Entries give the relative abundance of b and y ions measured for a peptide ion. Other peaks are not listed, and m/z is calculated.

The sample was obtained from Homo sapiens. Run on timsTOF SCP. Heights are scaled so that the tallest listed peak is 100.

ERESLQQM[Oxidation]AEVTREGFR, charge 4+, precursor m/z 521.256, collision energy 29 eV
(286.151 25) [b_2]|(308.158 29) [b_5++]|(372.188 26) [b_6++]|(379.209 23) [y_3]|(383.204 23) [y_6++]|
(415.194 20) [b_3]|(432.738 59) [y_7++]|(497.259 47) [y_8++]|(502.226 39) [b_4]|(508.251 2) [y_4]|
(509.735 29) [b_8++]|(532.778 100) [y_9++]|(545.253 16) [b_9++]|(606.296 28) [y_10++]|(615.310 35) [b_5]|
(659.309 16) [b_11++]|(664.353 13) [y_5]|(670.325 29) [y_11++]|(734.354 9) [y_12++]|(743.368 15) [b_6]|
(765.400 12) [y_6]|(864.469 15) [y_7]|(871.427 15) [b_7]

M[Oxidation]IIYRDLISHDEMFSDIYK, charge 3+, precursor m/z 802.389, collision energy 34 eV
(374.211 54) [b_3]|(423.260 28) [y_3]|(642.782 55) [y_10++]|(686.298 45) [y_11++]|(687.348 89) [b_11++]|
(772.388 51) [y_6]|(921.486 42) [b_7]|(1016.478 97) [y_16++]|(1048.495 37) [b_17++]|(1073.020 100) [y_17++]|
(1121.602 100) [b_9]|(1130.027 52) [b_18++]|(1147.498 45) [y_9]

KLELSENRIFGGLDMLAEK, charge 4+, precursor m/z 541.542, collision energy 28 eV
(276.155 48) [y_2]|(286.176 57) [b_5++]|(347.193 89) [y_3]|(371.229 19) [b_3]|(410.218 62) [y_7++]|
(460.277 100) [y_4]|(484.313 45) [b_4]|(485.769 51) [b_8++]|(542.311 57) [b_9++]|(591.317 77) [y_5]|
(615.846 58) [b_10++]|(644.356 40) [b_11++]|(672.867 90) [b_12++]|(706.344 68) [y_6]|(729.409 55) [b_13++]|
(786.923 55) [b_14++]|(796.909 55) [y_14++]|(852.443 38) [b_15++]|(933.471 40) [y_9]|(1080.539 43) [y_10]|
(1083.616 26) [b_9]

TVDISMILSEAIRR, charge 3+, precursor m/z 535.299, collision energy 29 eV
(316.150 43) [b_3]|(366.212 86) [y_6++]|(516.266 6) [b_5]|(544.816 84) [y_9++]|(588.332 100) [y_10++]|
(644.874 99) [y_11++]|(702.387 64) [y_12++]|(731.416 28) [y_6]|(844.500 28) [y_7]

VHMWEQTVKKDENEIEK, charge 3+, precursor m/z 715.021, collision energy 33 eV
(276.155 100) [y_2]|(368.175 83) [b_3]|(506.239 49) [b_8++]|(554.254 43) [b_4]|(616.330 77) [y_10++]|
(634.334 40) [b_10++]|(811.356 23) [b_6]|(888.444 64) [y_14++]|(912.403 37) [b_7]|(934.454 79) [b_15++]|
(953.964 52) [y_15++]|(1004.490 49) [y_8]|(1132.584 38) [y_9]

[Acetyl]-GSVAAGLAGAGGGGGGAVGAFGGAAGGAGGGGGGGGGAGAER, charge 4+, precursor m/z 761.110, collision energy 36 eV
(286.140 81) [b_3]|(357.177 67) [b_4]|(838.380 100) [y_23++]|(1307.609 72) [y_37++]

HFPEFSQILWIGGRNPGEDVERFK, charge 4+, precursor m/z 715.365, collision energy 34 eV
(225.645 8) [y_3++]|(373.169 94) [b_6++]|(461.735 100) [y_7++]|(511.230 59) [b_4]|(730.866 90) [y_13++]|
(787.408 81) [y_14++]|(873.389 45) [b_7]|(880.447 100) [y_15++]|(936.989 98) [y_16++]|(940.484 8) [b_16++]|
(986.473 47) [b_8]|(993.531 61) [y_17++]|(1099.557 67) [b_9]